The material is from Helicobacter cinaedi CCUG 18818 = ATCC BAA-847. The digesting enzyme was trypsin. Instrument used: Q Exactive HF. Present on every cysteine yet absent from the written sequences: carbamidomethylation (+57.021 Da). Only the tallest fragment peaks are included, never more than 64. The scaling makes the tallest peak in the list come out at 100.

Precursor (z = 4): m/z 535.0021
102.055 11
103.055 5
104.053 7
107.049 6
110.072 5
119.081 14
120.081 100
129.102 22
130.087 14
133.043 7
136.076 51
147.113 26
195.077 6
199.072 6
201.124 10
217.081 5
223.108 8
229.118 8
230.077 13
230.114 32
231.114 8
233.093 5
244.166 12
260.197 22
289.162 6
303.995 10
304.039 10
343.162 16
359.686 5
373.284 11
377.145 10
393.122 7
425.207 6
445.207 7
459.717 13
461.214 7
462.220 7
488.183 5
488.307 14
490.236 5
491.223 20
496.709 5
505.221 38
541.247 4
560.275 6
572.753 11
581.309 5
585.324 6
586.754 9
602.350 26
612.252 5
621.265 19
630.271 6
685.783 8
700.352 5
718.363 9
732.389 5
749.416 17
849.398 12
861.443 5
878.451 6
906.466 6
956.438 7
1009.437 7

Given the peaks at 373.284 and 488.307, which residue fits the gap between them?
The distance between the peaks is 115.023, which fits the residue mass of aspartate (D), 115.027.

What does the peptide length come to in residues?
Length: 17 residues.

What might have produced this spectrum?
TQIHTHMCYSEFNDIIK (prob. 99%)

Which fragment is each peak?
imm E = 102.055; imm M = 104.053; imm H = 110.072; imm F = 120.081; y1-H2O = 129.102; y1-NH3 = 130.087; imm C(cam) = 133.043; imm Y = 136.076; y1 = 147.113; int SE-H2O = 199.072; int DI-CO = 201.124; int SE = 217.081; int DI = 229.118; int ND = 230.077; b2 = 230.114; y2 = 260.197; int NDI = 343.162; b6^2 = 359.686; y3 = 373.284; int FND = 377.145; b7^2 = 425.207; y4 = 488.307; b8-NH3^2 = 496.709; b8^2 = 505.221; b5 = 581.309; y5-NH3 = 585.324; b9^2 = 586.754; y5 = 602.350; b10-H2O^2 = 621.265; b10^2 = 630.271; b11-H2O^2 = 685.783; b6-H2O = 700.352; b6 = 718.363; y6-NH3 = 732.389; y6 = 749.416; b7 = 849.398; y7-NH3 = 861.443; y7 = 878.451; b8 = 1009.437

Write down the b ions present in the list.
b2, b5, b6, b7, b8, b9 and b10.